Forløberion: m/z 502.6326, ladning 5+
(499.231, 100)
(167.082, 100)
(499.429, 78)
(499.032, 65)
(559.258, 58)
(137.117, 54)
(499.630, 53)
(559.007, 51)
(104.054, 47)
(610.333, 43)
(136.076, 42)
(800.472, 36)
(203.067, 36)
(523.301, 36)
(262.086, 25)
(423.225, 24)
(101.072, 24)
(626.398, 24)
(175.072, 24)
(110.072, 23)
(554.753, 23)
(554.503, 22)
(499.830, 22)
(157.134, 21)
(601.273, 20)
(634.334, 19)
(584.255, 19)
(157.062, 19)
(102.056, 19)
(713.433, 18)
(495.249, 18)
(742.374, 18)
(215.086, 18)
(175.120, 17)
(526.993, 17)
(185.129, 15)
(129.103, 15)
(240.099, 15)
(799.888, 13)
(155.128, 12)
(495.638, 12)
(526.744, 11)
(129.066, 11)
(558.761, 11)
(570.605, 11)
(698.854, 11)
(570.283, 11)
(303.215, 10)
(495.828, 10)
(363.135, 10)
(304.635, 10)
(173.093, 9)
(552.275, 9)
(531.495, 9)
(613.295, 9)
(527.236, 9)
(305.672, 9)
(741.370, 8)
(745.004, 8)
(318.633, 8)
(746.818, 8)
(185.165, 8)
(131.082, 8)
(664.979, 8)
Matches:
#1 QMQEHEQDSELREQMSGYKR (0.99)
Formula: C101H161N33O38S2 | Calculated mass: 2508.1122 Da | Mass error: +5.7 ppm | Backbone bonds with an ion: 10 of 19 | Species: Homo sapiens | Precursor neutral mass: 2508.127 Da | Residues the ladder does not order: Q1-E4, H5-Q7, L11-Q14, G17-Y18
Peak labels: a1+ 101.072 | Imm-E 102.056 | Imm-M 104.054 | Imm-H 110.072 | Imm-Y 136.076 | y1+ 175.120 | y2+ 303.215 | y5++ 305.672 | b5-H2O++ 318.633 | y10+++ 423.225 | y12+++ 495.249 | parent-H2O^5 499.032 | parent-NH3^5 499.231 | parent-NH3^5 isotope 499.429 | parent-NH3^5 2nd isotope 499.630 | parent-NH3^5 3rd isotope 499.830 | y4+ 523.301 | y5+ 610.333 | y10++ 634.334 | y16+++ 664.979 | y11++ 698.854 | y6+ 741.370 | y12++ 742.374 | y13++ 799.888

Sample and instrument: Taxonomy: Homo sapiens. The digesting enzyme was trypsin. Frag. method: HCD.